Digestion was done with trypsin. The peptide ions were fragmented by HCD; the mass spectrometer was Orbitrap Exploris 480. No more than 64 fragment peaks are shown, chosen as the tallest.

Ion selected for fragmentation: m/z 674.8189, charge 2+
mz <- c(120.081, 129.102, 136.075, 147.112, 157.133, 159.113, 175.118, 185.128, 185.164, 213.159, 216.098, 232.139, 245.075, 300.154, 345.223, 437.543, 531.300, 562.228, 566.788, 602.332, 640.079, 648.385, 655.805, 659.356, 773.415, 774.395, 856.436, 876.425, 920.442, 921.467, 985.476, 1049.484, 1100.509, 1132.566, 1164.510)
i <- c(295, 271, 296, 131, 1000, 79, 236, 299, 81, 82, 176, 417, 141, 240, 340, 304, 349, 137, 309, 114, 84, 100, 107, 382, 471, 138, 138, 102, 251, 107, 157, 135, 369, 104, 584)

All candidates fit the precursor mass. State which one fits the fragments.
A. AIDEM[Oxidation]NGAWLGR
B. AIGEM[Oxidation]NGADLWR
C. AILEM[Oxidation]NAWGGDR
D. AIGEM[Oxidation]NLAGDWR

A
Compare the matched b and y ions: 12 for A, 3 for B, 3 for C and 3 for D.

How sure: firm
Ion assignments: a(2) = 157.13 | y(1) = 175.12 | b(2) = 185.13 | y(2) = 232.14 | int(DE) = 245.08 | b(3) = 300.15 | y(3) = 345.22 | y(4) = 531.30 | y(5) = 602.33 | y(6) = 659.36 | y(7) = 773.42 | y(8)-CH4SO = 856.44 | y(8) = 920.44 | y(9)-CH4SO = 985.48 | y(9) = 1049.48 | y(10)-CH4SO = 1100.51 | y(10) = 1164.51